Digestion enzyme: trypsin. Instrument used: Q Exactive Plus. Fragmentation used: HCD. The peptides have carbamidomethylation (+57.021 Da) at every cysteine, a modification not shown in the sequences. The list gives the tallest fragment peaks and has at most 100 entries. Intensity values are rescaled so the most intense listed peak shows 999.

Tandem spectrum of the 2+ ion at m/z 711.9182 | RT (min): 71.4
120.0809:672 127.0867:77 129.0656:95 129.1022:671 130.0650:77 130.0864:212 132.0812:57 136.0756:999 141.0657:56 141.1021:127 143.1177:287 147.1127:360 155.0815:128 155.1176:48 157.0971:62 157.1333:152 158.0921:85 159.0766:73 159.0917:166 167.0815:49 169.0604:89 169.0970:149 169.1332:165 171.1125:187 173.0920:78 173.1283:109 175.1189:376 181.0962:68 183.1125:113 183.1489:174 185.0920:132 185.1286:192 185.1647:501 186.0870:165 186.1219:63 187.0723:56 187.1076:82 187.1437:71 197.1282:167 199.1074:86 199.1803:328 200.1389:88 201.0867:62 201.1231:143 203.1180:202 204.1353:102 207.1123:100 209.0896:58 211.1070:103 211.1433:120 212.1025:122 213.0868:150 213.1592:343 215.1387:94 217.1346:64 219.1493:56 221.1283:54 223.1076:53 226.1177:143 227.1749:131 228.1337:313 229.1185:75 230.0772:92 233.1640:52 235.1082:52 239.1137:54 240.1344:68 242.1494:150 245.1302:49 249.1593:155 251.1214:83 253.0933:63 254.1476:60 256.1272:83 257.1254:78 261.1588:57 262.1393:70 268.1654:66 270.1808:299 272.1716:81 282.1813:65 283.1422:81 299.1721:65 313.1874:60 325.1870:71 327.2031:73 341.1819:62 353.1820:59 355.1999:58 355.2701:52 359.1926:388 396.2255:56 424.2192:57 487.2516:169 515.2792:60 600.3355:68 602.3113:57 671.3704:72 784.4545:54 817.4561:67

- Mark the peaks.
  129.1022 is y1-H2O, 185.1647 is a2, 359.1926 is y3, 147.1127 is y1, 213.1592 is b2, 270.1808 is b3, 130.0864 is y1-NH3, 487.2516 is y5, 671.3704 is y7, 262.1393 is y2, 600.3355 is y6, 341.1819 is y3-H2O, 784.4545 is y8

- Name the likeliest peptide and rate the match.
    VLGIQQIAIGAPDK	confident